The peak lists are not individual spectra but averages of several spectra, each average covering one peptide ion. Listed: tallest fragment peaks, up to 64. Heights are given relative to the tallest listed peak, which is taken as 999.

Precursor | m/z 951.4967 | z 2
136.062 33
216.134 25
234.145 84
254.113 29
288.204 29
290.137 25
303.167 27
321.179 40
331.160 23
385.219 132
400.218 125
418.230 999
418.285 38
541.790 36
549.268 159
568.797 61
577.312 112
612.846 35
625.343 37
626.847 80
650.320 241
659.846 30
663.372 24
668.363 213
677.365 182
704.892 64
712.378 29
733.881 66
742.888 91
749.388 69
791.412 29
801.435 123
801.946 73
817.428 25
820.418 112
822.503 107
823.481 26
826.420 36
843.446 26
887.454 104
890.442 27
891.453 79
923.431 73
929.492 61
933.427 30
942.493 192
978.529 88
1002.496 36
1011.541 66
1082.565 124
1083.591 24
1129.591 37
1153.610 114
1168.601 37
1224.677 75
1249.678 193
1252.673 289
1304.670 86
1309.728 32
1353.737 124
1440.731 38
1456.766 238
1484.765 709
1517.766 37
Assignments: 216.134 is y2-H2O, 234.145 is y2, 303.167 is y3-H2O, 321.179 is y3, 385.219 is int. AANK, 400.218 is y4-H2O, 418.230 is y4, 541.790 is b10(2+), 549.268 is y5, 568.797 is b11-NH3(2+), 577.312 is b11(2+), 626.847 is b12(2+), 650.320 is y6, 668.363 is b13-H2O(2+), 677.365 is b13(2+), 733.881 is b14-H2O(2+), 742.888 is b14(2+), 749.388 is y7, 791.412 is b15(2+), 820.418 is y8, 826.420 is b16-NH3(2+), 891.453 is y9, 942.493 is p-H2O(2+), 1011.541 is b9, 1082.565 is b10, 1153.610 is b11, 1224.677 is a12, 1252.673 is b12, 1353.737 is b13, 1456.766 is a14, 1484.765 is b14
Proposed peptide: [Carboxymethyl]-IRNGQAANKAAVTMPSSK
Match confidence: 90%
Modifications: carboxymethylation on the N-terminus; Formula: C78H136N26O27S; Bonds covered: 8 of 17; Source protein: Small ribosomal subunit protein uS8 (rpsH, P0A7W7); Position in protein: 14-31; Taxon: Escherichia coli; Order not shown by the fragments: I1-K9, S17-K18

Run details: Biological source: Escherichia coli. The experiment used HCD for fragmentation.